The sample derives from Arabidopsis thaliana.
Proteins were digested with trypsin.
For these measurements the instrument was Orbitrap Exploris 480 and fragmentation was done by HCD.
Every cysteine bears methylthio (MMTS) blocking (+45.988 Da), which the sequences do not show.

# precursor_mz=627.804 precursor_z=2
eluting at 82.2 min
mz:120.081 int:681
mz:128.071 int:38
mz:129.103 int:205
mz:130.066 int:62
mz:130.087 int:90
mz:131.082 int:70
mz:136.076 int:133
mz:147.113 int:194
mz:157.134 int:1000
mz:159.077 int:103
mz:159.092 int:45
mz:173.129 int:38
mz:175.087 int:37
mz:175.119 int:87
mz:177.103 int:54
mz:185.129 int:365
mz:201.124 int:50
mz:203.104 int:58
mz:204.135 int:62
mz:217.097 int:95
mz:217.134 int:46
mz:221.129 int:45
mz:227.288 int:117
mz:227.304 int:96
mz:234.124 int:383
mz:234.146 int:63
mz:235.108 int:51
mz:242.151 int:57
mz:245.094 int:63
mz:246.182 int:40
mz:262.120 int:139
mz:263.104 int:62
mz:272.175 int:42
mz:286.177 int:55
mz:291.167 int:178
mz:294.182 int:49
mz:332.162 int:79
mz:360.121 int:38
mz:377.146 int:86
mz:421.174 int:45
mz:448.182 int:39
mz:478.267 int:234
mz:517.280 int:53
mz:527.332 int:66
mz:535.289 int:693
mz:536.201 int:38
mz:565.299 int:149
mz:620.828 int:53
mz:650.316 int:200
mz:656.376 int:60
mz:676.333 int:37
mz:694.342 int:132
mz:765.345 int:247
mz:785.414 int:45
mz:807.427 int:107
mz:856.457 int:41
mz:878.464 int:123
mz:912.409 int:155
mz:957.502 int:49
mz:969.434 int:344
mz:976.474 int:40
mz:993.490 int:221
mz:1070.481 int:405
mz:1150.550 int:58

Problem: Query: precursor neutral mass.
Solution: The value is 1253.593 Da, the product of (m/z − 1.00728) and 2.

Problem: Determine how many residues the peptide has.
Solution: Residue count: 11.

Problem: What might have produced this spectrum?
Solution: NFDALESPFSK
Conf.: 0.99
Runners-up: n/a

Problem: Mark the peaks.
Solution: 147.113 (y(1) +K); 234.146 (y(2) +S); 478.267 (y(4) +PF); 565.299 (y(5) +S); 694.342 (y(6) +E); 807.427 (y(7) +L); 878.464 (y(8) +A); 993.490 (y(9) +D); 262.120 (b(2) +NF); 377.146 (b(3) +D); 448.182 (b(4) +A); 129.103 (y(1)-H2O); 130.087 (y(1)-NH3); 676.333 (y(6)-H2O); 245.094 (b(2)-NH3); 360.121 (b(3)-NH3); 234.124 (a(2)); 332.162 (internal-SPF); 120.081 (imm(F))